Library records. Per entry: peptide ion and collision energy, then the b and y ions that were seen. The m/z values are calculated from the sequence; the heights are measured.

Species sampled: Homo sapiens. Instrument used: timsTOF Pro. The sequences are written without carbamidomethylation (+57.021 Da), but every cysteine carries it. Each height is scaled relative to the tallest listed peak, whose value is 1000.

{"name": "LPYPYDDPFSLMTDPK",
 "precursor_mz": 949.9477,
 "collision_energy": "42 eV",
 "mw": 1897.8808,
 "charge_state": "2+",
 "mzs": [244.166, 374.207, 749.350, 864.377, 938.465, 1035.518, 1150.545, 1428.635, 1525.688],
 "intensities": [1000, 840, 328, 622, 420, 202, 647, 378, 445],
 "assignment": ["y2", "b3", "b6", "b7", "y8", "y9", "y10", "y12", "y13"]}

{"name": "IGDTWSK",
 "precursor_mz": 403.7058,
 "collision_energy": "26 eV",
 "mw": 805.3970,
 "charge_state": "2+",
 "mzs": [234.145, 420.224, 521.272, 573.267, 636.299, 693.320],
 "intensities": [1000, 281, 937, 736, 931, 896],
 "assignment": ["y2", "y3", "y4", "b5", "y5", "y6"]}

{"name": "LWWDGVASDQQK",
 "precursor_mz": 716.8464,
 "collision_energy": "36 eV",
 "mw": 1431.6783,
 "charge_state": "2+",
 "mzs": [300.171, 403.230, 601.277, 605.289, 676.326, 775.394, 832.416, 947.443, 1133.522, 1158.521],
 "intensities": [1000, 738, 623, 685, 600, 685, 715, 385, 846, 708],
 "assignment": ["b2", "y3", "b4", "y5", "y6", "y7", "y8", "y9", "y10", "b10"]}

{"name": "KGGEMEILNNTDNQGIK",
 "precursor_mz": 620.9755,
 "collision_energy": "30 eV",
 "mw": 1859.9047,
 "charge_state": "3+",
 "mzs": [372.188, 503.228, 559.320, 632.271, 674.347, 745.355, 745.369, 775.394, 858.439, 889.437, 1003.480],
 "intensities": [427, 1000, 573, 951, 594, 902, 531, 720, 364, 399, 413],
 "assignment": ["b4", "b5", "y5", "b6", "y6", "b7", "y13++", "y7", "b8", "y8", "y9"]}

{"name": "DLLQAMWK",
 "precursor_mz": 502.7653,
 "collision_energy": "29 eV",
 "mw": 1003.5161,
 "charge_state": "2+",
 "mzs": [333.192, 342.202, 464.233, 470.261, 535.270, 541.298, 663.328, 776.412],
 "intensities": [751, 503, 463, 243, 808, 571, 1000, 288],
 "assignment": ["y2", "b3", "y3", "b4", "y4", "b5", "y5", "y6"]}